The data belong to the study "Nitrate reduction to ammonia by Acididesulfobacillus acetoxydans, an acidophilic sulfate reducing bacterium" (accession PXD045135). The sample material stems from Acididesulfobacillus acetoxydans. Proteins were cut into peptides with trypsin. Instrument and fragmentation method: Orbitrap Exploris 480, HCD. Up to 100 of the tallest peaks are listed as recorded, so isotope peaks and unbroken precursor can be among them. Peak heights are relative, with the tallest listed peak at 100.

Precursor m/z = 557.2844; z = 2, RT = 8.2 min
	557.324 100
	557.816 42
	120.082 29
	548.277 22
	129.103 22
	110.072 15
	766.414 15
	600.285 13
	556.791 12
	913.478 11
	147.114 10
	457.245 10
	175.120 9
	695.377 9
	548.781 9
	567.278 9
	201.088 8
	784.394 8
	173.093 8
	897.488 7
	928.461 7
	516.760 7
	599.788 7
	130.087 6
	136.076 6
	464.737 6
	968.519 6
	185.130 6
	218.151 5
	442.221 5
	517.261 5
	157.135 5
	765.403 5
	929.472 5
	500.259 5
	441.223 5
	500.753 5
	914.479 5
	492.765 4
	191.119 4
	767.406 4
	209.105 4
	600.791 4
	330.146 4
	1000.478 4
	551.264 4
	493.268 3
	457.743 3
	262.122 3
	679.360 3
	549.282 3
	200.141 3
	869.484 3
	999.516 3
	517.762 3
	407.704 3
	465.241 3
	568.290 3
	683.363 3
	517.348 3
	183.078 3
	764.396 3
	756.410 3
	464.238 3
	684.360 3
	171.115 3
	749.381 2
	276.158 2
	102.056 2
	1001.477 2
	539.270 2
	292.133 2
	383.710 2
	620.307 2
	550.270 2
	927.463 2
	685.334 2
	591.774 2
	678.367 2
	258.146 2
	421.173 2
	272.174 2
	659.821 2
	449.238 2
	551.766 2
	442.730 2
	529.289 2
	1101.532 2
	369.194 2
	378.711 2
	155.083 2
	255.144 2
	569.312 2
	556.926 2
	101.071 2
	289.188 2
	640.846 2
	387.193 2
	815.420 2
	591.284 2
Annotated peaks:
y1: 147.114
y2: 276.158
y4: 567.278
y5: 695.377
y6: 766.414
y6(2+): 383.710
y7: 913.478
y7(2+): 457.245
y8(2+): 492.765
b2: 201.088
y1-18: 129.103
y1-17: 130.087
y2-18: 258.146
y3-17: 387.193
y6-17: 749.381
b2-18: 183.078
b3-18: 330.146
a1: 102.056
a2: 173.093
prec-18(2+): 548.277
int(YQE): 421.173
immonium Q: 101.071
immonium F: 120.082
immonium Y: 136.076
y7(2+) M+1: 457.743
y8(2+) M+1: 493.268
prec-18(2+) M+1: 548.781
prec-18(2+) M+2: 549.282
y7 M+1: 914.479
Match: EAFAKYQEK (99%)
Elemental formula: C51H76N12O16 | Share of listed intensity explained: 35% | Backbone bonds with an ion: 7 of 8 | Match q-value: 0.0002 | Residues the ladder does not order: Y6-Q7
Another precursor seems to contribute: DVERGQVLAK, 2+, precursor 557.82. Ions: y2 218.151, b6 685.334, b7 784.394, b8 897.488, b9 968.519